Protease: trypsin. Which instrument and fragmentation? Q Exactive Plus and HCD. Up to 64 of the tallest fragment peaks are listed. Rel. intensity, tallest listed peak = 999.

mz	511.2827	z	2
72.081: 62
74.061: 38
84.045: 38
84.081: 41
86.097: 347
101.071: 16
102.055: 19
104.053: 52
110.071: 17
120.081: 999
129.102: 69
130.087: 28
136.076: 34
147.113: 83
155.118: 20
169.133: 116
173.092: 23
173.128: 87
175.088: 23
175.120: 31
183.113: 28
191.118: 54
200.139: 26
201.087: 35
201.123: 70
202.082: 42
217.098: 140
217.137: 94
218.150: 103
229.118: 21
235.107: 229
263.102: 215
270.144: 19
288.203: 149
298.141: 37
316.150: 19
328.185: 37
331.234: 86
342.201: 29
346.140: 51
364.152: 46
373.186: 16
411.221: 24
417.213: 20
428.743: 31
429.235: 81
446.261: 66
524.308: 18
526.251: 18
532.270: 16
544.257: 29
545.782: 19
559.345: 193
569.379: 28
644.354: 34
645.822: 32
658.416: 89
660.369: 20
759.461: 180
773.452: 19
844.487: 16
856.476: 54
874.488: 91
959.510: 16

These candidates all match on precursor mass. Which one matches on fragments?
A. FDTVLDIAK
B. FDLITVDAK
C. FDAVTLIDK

Option A: FDTVLDIAK. b and y ions that find a matching peak: 10 for A, 5 for B and 4 for C.

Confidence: very strong
Explained peaks:
72.081	imm. V
74.061	imm. T
84.081	imm. K-17
86.097	imm. L/I
120.081	imm. F
129.102	y1-18
130.087	y1-17
147.113	y1
200.139	y2-18
201.123	y2-17
218.150	y2
229.118	internal LD
235.107	a2
263.102	b2
298.141	internal DTV-18
316.150	internal DTV
328.185	internal VLD
331.234	y3
342.201	internal LDI
346.140	b3-18
364.152	b3
428.743	y8-18^2
429.235	y4-17
446.261	y4
559.345	y5
658.416	y6
759.461	y7
856.476	y8-18
874.488	y8
Probable second peptide in the scan: IMAEMDALKEDLR, 3+, precursor 512.26. Ions: y1 175.120, y2 288.203, y4 532.270, y5 660.369, y6 773.452, y7 844.487, y8 959.510